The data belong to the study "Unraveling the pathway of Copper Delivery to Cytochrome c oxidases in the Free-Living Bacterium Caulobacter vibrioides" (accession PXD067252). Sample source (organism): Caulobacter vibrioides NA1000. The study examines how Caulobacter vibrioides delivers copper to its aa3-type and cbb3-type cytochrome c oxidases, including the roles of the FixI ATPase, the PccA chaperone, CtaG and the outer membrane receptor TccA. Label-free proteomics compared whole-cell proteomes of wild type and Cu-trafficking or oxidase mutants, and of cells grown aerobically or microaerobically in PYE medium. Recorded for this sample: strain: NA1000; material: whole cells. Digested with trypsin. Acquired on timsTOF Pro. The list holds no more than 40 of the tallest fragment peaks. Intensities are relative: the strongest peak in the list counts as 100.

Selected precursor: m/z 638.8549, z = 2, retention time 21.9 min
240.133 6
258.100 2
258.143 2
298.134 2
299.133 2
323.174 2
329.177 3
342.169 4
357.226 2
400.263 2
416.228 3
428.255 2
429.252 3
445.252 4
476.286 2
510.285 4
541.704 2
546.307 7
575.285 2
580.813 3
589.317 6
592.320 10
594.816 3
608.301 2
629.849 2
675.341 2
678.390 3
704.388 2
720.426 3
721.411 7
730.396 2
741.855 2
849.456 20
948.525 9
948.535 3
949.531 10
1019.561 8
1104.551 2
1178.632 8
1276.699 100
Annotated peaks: y4 (445.252), y5 (592.320), y6 (720.426), y7 (849.456), y8 (948.525), y9 (1019.561), y9^2 (510.285), y11^2 (589.317), b3 (258.143), b4 (329.177), b5 (428.255), y5-NH3 (575.285), y7-H2O^2 (416.228), y11-NH3^2 (580.813), b3-H2O (240.133), precursor-H2O^2 (629.849), precursor (1276.699), y8 iso1 (949.531)
Possible sequences:
  VSAAVEKFQAAR (confidence 99%)
PTMs: none
Precursor mass error: +1.3 ppm
Bond coverage: 7 of 11
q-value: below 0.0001
Protein: PHB granule-associated protein, phasin2 (CCNA_02242, A0A0H3CBK2)
Species: Caulobacter vibrioides
Precursor neutral mass: 1275.695 Da
Residues whose order the peaks leave open: S2-A3, Q9-R12